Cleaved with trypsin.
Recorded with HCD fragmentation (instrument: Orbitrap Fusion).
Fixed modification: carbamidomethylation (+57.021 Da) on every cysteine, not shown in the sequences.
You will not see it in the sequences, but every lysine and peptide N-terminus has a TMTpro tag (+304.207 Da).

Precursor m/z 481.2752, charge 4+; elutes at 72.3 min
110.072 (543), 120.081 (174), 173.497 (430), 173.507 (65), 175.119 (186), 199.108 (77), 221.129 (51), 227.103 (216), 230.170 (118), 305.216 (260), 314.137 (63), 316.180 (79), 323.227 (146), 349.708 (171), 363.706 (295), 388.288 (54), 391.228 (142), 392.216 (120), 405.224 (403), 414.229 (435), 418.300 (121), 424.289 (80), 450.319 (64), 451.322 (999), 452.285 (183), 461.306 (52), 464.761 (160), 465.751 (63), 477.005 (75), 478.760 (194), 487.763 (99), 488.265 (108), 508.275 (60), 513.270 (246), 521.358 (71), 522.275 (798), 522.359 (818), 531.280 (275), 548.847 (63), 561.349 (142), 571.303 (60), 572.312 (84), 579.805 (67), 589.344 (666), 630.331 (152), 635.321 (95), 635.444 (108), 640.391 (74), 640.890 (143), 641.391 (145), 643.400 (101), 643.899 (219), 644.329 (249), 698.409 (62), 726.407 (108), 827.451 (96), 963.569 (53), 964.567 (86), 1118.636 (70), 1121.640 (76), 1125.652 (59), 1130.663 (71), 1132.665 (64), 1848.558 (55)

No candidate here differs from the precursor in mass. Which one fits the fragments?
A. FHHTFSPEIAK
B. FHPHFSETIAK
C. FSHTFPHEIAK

A. Matched b and y fragment ions: 13 for A, 6 for B and 6 for C.

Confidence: confident, 99%
Explained peaks: 110.072 -> imm. H, 120.081 -> imm. F, 199.108 -> internal PE-CO, 227.103 -> internal PE, 305.216 -> whole tag, 314.137 -> internal SPE, 363.706 -> b3(2+), 405.224 -> b4-H2O(2+), 414.229 -> b4(2+), 424.289 -> a1, 451.322 -> y1, 452.285 -> b1, 478.760 -> b5-H2O(2+), 487.763 -> b5(2+), 488.265 -> b5(2+) isotope, 522.275 -> b6-H2O(2+), 522.359 -> y2, 531.280 -> b6(2+), 561.349 -> a2, 579.805 -> b7(2+), 589.344 -> b2, 635.321 -> b8-H2O(2+), 635.444 -> y3, 644.329 -> b8(2+), 698.409 -> a3, 726.407 -> b3, 827.451 -> b4